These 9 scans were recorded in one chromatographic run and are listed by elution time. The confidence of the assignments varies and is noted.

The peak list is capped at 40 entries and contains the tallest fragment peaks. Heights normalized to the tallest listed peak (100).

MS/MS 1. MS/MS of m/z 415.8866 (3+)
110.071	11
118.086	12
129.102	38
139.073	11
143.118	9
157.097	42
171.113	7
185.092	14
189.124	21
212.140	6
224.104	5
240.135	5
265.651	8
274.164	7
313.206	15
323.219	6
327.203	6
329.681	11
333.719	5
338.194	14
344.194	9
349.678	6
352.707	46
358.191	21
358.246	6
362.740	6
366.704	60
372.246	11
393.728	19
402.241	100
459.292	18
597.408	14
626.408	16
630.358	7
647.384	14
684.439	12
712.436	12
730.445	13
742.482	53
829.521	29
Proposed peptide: not identified

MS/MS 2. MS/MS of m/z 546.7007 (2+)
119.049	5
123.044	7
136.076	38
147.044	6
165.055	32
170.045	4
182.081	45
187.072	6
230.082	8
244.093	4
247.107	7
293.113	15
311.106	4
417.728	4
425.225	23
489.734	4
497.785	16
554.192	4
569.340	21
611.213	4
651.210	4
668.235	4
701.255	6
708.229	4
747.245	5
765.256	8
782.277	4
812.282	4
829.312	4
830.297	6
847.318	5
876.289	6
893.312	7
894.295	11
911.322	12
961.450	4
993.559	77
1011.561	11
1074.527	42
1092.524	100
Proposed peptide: YM(ox)ENGGGGEY
Estimated probability: 0.98
Alternative assignments: none close
Identified fragments: imm Y 136.076 | y1 182.081 | internal GGE 244.093 | b2-64 247.107 | y2-18 293.113 | b2 311.106 | b4 554.192 | b5 611.213 | b6-17 651.210 | b6 668.235 | b7-17 708.229 | b8-17 765.256 | b8 782.277 | b9-64 847.318 | b9-18 893.312 | b9-17 894.295 | b9 911.322

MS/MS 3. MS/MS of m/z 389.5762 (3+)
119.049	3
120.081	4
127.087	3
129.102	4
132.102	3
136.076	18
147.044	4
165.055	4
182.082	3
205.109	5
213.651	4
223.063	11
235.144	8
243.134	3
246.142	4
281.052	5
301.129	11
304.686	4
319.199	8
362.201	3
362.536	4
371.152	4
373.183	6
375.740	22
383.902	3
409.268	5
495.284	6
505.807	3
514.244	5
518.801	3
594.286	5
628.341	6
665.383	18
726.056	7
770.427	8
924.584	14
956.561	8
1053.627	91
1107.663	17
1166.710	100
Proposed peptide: unidentified

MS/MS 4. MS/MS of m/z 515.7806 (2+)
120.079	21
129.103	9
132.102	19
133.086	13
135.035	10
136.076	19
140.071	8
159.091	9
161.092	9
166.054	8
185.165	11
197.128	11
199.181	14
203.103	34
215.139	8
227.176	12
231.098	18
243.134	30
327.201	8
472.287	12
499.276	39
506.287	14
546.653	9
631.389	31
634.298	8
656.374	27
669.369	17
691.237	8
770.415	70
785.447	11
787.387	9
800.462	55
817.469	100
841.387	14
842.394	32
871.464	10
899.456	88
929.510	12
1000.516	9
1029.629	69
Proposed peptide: TEVRVANEL
Estimated probability: 0.95
Alternative assignments: none close
Identified fragments: y1 132.102 | a2 203.103 | b2 231.098 | y2-18 243.134 | b6 656.374 | b7 770.415 | y7 800.462 | a8 871.464 | b8 899.456 | y8 929.510

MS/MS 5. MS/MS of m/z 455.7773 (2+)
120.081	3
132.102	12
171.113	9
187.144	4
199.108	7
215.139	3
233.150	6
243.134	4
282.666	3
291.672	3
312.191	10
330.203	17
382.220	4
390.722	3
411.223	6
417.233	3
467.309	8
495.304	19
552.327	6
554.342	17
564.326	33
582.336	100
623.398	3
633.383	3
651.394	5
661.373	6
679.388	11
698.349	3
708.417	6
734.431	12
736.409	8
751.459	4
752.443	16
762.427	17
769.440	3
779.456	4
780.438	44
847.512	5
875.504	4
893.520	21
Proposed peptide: GLRQPVGAL
Estimated probability: 0.90
Alternative assignments: none close
Identified fragments: y1 132.102 | b2 171.113 | b5 552.327 | a6 623.398 | b6-18 633.383 | b6 651.394 | b7 708.417 | a8 751.459 | b8-17 762.427 | b8 779.456
Probably mixed in: RPAGLSPTL (2+, m/z 456.27): y2 233.150 | y3 330.203 | b4 382.220 | y4 417.233 | b5 495.304 | b6 582.336 | b7 679.388 | b8 780.438

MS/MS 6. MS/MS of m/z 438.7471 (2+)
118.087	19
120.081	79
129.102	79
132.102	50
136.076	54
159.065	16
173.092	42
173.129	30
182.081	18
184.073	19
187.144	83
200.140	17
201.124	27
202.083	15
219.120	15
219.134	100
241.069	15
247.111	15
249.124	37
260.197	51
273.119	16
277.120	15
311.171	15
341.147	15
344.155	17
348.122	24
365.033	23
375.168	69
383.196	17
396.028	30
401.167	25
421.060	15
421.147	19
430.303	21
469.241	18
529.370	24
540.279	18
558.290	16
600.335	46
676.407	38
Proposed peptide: AEM(ox)VAVKL
Estimated probability: 0.90
Alternative assignments: none close
Identified fragments: y1 132.102 | a2 173.092 | y2 260.197 | b3 348.122 | y4 430.303 | y5 529.370 | y6 676.407

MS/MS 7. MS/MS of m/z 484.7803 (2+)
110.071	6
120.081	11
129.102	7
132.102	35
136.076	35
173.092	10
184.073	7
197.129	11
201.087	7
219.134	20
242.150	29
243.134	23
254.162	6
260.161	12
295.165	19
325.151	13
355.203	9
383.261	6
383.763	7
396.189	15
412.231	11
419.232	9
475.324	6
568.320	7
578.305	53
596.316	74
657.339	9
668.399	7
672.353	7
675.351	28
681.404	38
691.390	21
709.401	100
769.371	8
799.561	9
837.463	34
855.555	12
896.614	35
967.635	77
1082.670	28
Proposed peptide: RPASPSLQL
Estimated probability: 0.90
Alternative assignments: none close
Identified fragments: y1 132.102 | y2-18 242.150 | y2-17 243.134 | b2 254.162 | y2 260.161 | b7^2+ 355.203 | b4 412.231 | b8^2+ 419.232 | a6 568.320 | b6-18 578.305 | b6 596.316 | a7 681.404 | b7-18 691.390 | b7 709.401 | b8 837.463

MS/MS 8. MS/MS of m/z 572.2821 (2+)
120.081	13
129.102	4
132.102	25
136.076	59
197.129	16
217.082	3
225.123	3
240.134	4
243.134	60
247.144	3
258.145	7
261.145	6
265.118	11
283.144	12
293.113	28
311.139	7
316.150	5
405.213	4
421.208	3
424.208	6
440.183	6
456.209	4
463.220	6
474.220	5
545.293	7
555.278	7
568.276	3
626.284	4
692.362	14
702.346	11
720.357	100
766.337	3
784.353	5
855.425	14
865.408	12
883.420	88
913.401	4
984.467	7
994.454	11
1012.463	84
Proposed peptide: unknown

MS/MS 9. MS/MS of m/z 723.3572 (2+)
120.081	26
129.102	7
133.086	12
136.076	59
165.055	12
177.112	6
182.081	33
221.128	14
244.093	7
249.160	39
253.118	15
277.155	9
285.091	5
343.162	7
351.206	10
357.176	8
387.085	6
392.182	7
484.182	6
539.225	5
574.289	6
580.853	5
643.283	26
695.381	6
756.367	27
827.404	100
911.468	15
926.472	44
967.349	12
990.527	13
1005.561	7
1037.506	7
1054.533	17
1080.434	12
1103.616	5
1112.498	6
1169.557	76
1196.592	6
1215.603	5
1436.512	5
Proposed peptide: no reliable match

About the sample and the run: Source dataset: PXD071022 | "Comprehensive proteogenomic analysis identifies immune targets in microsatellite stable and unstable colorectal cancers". organism=Homo sapiens. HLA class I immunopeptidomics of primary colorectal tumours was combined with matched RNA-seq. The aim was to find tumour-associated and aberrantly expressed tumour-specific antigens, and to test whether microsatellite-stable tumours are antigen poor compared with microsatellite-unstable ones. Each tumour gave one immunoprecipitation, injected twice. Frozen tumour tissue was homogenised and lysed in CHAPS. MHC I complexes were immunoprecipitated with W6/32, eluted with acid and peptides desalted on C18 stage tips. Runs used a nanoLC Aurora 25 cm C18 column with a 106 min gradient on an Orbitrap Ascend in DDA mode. Experimental condition: material: primary tumor tissue (colon); clinical group: colorectal adenocarcinoma; extract: HLA class I peptides (W6/32 immunoprecipitation). The peptides under study were measured in the absence of a protease digestion step. The mass spectrometer used for acquisition was Orbitrap Ascend.